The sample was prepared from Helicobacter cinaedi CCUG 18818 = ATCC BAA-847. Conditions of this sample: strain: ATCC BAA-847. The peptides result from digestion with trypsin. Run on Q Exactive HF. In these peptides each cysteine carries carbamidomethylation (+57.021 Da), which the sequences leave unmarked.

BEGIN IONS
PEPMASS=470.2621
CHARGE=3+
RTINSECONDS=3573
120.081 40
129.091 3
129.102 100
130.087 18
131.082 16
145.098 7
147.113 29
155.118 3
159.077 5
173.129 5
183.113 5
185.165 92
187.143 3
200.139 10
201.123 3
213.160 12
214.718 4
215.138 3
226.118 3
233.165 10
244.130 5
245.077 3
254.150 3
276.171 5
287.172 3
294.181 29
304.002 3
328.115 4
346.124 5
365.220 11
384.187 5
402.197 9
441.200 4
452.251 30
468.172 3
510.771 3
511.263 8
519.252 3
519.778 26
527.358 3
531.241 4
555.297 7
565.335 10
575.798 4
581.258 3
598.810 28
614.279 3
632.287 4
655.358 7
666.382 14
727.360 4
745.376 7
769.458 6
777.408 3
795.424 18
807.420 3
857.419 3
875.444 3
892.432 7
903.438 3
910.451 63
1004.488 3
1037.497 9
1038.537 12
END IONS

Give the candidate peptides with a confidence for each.
VISAKDETISAFK (prob. 0.99)

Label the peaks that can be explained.
147.113,y1
294.181,y2
365.220,y3
183.113,y3++
452.251,y4
565.335,y5
666.382,y6
795.424,y7
910.451,y8
519.778,y9++
555.297,y10++
598.810,y11++
655.358,y12++
213.160,b2
129.102,y1-H2O
130.087,y1-NH3
276.171,y2-H2O
777.408,y7-H2O
510.771,y9-H2O++
511.263,y9-NH3++
185.165,a2
131.082,SA-CO internal
159.077,SA internal
173.129,IS-CO internal
187.143,TI-CO internal
200.139,AK internal
201.123,IS internal
215.138,TI internal
244.130,KD internal
245.077,DE internal
287.172,SAK internal
328.115,DET-H2O internal
346.124,DET internal
402.197,SAKD internal
120.081,imm. F

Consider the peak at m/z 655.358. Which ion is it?
That's y12++ at m/z 655.358, in other words the last 12 residues (ISAKDETISAFK), charge 2+.

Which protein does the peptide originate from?
DUF3972 domain-containing protein (HCBAA847_0420, A0AAI8MHN8), residues 90 to 102.

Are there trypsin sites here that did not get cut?
No cut occurred after K5, so the count is 1.

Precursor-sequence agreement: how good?
Against the calculated m/z of 470.2609, the error is +2.5 ppm.